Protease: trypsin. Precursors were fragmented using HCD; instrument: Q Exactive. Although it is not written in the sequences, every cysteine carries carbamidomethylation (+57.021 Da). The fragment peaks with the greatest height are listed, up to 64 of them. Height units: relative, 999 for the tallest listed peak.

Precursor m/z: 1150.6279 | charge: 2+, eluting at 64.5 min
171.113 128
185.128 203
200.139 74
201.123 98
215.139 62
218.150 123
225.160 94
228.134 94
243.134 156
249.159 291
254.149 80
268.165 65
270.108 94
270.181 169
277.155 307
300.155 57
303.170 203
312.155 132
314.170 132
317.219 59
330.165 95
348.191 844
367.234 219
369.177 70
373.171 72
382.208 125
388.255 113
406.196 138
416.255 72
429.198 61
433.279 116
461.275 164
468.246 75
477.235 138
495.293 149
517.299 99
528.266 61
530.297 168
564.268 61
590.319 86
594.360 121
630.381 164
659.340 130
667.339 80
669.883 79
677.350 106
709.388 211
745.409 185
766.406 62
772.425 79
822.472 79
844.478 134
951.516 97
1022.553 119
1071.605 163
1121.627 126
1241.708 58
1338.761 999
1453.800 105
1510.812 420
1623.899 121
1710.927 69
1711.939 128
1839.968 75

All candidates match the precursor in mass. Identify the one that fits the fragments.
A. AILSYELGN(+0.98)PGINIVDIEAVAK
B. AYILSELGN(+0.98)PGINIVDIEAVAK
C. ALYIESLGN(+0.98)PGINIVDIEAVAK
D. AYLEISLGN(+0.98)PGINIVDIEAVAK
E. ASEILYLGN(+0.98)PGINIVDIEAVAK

Answer: C
A count of matched b and y ions gives 16 for A, 18 for B, 21 for C, 19 for D and 15 for E.

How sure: 99%
Peak labels: 171.113 (int LG), 185.128 (b2), 200.139 (y2-H2O), 201.123 (y2-NH3), 215.139 (int IE-CO), 218.150 (y2), 228.134 (int IN), 243.134 (int IE), 249.159 (int LY-CO), 268.165 (int PGI), 270.108 (int GN(+0.98)P), 277.155 (int LY), 300.155 (int EAV), 312.155 (int IES-H2O), 314.170 (int IEA), 317.219 (y3), 330.165 (int IES), 348.191 (b3), 373.171 (int SLGN(+0.98)), 382.208 (int PGIN), 388.255 (y4), 406.196 (int YIE), 429.198 (int DIEA), 433.279 (a4), 461.275 (b4), 495.293 (int PGINI), 517.299 (y5), 590.319 (b5), 594.360 (int PGINIV), 630.381 (y6), 659.340 (b6-H2O), 669.883 (y13^2), 677.350 (b6), 745.409 (y7), 772.425 (b7-H2O), 844.478 (y8), 1071.605 (y10), 1241.708 (y12), 1338.761 (y13), 1453.800 (y14), 1510.812 (y15), 1623.899 (y16), 1710.927 (y17), 1711.939 (y17 isotope), 1839.968 (y18)